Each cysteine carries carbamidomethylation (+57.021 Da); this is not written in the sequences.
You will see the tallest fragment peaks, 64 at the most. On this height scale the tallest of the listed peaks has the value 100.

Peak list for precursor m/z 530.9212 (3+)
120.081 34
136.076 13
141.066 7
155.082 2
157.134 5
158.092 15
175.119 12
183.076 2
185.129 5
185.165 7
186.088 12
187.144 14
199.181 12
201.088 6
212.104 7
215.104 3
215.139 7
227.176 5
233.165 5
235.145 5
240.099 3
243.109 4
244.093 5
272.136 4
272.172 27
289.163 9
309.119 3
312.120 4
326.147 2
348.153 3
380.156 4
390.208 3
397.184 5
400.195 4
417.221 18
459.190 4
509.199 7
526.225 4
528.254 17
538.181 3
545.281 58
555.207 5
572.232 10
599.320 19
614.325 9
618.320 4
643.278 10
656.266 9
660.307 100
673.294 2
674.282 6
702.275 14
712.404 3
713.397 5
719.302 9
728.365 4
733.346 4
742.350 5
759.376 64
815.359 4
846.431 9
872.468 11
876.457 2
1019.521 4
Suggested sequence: NAGT(+27.99)AEFLVDQQNR (confidence 30%)
Observed mass: 1589.742 Da
Assigned peaks: imm F 120.081, a2+ 158.092, y1+ 175.119, internal T(+27.99)A-H2O 183.076, b2+ 186.088, internal T(+27.99)A 201.088, internal VD 215.104, b3+ 243.109, internal DQ 244.093, y2-NH3+ 272.136, y2+ 289.163, y3-NH3+ 400.195, y3+ 417.221, y4-NH3+ 528.254, y4+ 545.281, b6-NH3+ 555.207, b6+ 572.232, y5-NH3+ 643.278, y5+ 660.307, b7-NH3+ 702.275, b7+ 719.302, y6-NH3+ 742.350, y6+ 759.376, b8-NH3+ 815.359, y7+ 872.468, y8+ 1019.521

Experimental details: Sample origin: Sordaria macrospora. Enzymatic digestion was performed using trypsin. Instrument for these spectra: Q Exactive HF. Note that fragments of known charge are reported as if singly charged.